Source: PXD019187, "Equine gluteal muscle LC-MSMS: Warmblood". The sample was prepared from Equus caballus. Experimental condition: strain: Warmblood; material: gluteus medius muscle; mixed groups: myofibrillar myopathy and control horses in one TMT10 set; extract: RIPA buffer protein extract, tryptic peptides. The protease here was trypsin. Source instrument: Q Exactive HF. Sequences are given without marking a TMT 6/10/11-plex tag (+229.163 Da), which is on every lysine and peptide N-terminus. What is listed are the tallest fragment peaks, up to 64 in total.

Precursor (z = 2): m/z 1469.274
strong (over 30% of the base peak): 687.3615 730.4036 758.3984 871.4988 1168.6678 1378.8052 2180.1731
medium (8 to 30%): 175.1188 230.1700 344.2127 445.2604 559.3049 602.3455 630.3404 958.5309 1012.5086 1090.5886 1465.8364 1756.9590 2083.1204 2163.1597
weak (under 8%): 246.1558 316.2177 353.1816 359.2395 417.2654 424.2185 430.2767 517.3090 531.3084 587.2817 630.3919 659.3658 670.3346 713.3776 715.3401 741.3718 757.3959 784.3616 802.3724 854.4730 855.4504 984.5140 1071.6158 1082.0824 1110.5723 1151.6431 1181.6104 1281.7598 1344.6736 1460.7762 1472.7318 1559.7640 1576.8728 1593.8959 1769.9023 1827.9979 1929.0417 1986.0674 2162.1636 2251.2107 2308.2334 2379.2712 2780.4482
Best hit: NTNAGAPPGTAYQSPLPLSPGSLSALAR
How sure: 99%
Competing matches: nothing close
Molecular formula: C126[13C]4H210N35[15N]O41 | Bond coverage: 25 of 27 | From protein: 2-oxoglutarate dehydrogenase complex component E1 (OGDH, F6WSE2) | Residues: 82-109 | Order not fixed by the main ion series: P20-S22
Peaks accounted for: y(1) (175.1188), y(2) (246.1558), y(3) (359.2395), y(4) (430.2767), y(5) (517.3090), y(6) (630.3919), y(9) (871.4988), y(10) (958.5309), y(11) (1071.6158), y(12) (1168.6678), y(13) (1281.7598), y(14) (1378.8052), y(15) (1465.8364), y(16) (1593.8959), y(17) (1756.9590), y(18) (1827.9979), y(19) (1929.0417), y(20) (1986.0674), y(21) (2083.1204), y(22) (2180.1731), y(22)++ (1090.5886), y(23) (2251.2107), y(24) (2308.2334), y(25) (2379.2712), b(1) (344.2127), b(2) (445.2604), b(3) (559.3049), b(4) (630.3404), b(5) (687.3615), b(6) (758.3984), b(7) (855.4504), b(10) (1110.5723), b(11) (1181.6104), b(12) (1344.6736), b(13) (1472.7318), b(14) (1559.7640), b(16) (1769.9023), y(9)-NH3 (854.4730), y(12)-NH3 (1151.6431), y(16)-NH3 (1576.8728), y(22)-H2O (2162.1636), y(22)-NH3 (2163.1597), y(22)-NH3++ (1082.0824), b(5)-NH3 (670.3346), b(6)-NH3 (741.3718), a(1) (316.2177), a(2) (417.2654), a(3) (531.3084), a(4) (602.3455), a(5) (659.3658), a(6) (730.4036), precursor-NH3++ (1460.7762), int. PPGT (353.1816), int. PPGTA (424.2185), int. PPGTAY (587.2817), tag ion (230.1700)